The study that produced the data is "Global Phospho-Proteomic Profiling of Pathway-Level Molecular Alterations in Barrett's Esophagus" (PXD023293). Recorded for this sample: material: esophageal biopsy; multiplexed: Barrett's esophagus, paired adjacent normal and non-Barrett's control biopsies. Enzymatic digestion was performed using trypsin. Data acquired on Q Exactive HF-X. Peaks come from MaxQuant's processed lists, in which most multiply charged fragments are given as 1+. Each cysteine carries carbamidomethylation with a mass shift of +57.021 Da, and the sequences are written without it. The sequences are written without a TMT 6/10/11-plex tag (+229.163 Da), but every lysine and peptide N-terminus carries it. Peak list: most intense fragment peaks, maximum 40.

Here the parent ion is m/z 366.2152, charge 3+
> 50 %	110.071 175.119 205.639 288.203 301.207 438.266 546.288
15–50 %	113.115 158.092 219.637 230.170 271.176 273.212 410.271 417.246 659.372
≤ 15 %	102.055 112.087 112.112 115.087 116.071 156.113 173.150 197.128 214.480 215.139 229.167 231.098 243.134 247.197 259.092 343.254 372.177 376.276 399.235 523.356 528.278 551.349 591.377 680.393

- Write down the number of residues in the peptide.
  Number of residues: 7.

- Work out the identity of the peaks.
  301.207 = b1, 438.266 = b2, 110.071 = Imm-H, 546.288 = y4, 288.203 = y2, 175.119 = y1, 410.271 = a2, 230.170 = cleaved tag, 273.212 = a1, 417.246 = y3, 158.092 = y1-NH3, 659.372 = y5, 271.176 = y2-NH3, 219.637 = b2^2, 528.278 = y4-H2O, 259.092 = EE internal, 215.139 = IE-CO internal, 680.393 = b4, 112.087 = Imm-R-NH3, 243.134 = IE internal, 399.235 = y3-H2O, 372.177 = IEE internal, 102.055 = Imm-E, 523.356 = a3, 231.098 = EE-CO internal, 551.349 = b3

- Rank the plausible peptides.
  #1 AHIEELR, almost certain, 99%

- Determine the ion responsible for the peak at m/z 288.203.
  m/z 288.203, ion y2, the last 2 residues (LR), charge 1+.

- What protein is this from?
  Spectrin alpha chain, erythrocytic 1 (SPTA1, P02549), residues 131 to 137.

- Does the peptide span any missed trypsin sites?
  Missed sites: 0.